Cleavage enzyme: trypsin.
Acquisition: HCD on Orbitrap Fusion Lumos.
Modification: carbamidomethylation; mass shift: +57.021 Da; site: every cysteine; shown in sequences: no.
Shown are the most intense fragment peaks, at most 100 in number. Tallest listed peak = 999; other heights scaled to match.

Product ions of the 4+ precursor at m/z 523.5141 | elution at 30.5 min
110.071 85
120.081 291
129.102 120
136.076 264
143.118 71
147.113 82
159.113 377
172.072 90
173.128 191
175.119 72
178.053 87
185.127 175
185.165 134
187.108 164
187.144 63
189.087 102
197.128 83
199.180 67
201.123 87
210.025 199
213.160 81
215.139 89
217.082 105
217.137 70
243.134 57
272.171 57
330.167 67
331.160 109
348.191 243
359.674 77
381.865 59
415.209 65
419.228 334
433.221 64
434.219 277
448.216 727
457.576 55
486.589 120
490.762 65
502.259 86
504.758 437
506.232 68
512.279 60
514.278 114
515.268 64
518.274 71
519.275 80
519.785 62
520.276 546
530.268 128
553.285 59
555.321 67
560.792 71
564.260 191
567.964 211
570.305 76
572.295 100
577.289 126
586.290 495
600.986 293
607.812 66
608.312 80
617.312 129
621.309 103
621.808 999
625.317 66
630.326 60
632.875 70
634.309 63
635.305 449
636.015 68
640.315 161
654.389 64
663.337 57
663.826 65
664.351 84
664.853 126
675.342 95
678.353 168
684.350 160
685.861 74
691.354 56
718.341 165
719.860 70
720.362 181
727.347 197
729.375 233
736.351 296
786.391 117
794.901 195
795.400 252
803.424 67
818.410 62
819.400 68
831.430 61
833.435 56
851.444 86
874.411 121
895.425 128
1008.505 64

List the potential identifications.
R[Label:13C(6)15N(4)]HEMPPHIYAITDTAYR[Label:13C(6)15N(4)] (confidence 99%)

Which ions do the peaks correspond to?
185.127 y1 | 348.191 y2 | 419.228 y3 | 520.276 y4 | 635.305 y5 | 736.351 y6 | 433.221 b3 | 564.260 b4 | 331.160 b5++ | 895.425 b7 | 448.216 b7++ | 1008.505 b8 | 504.758 b8++ | 586.290 b9++ | 621.808 b10++ | 678.353 b11++ | 786.391 b13++ | 718.341 y6-H2O | 359.674 y6-H2O++ | 831.430 y7-H2O | 415.209 b3-H2O | 577.289 b9-H2O++ | 720.362 b12-NH3++ | 187.144 int IT-CO | 189.087 int TD-CO | 197.128 int IT-H2O | 215.139 int IT | 217.082 int TD | 330.167 int ITD | 110.071 immonium H | 136.076 immonium Y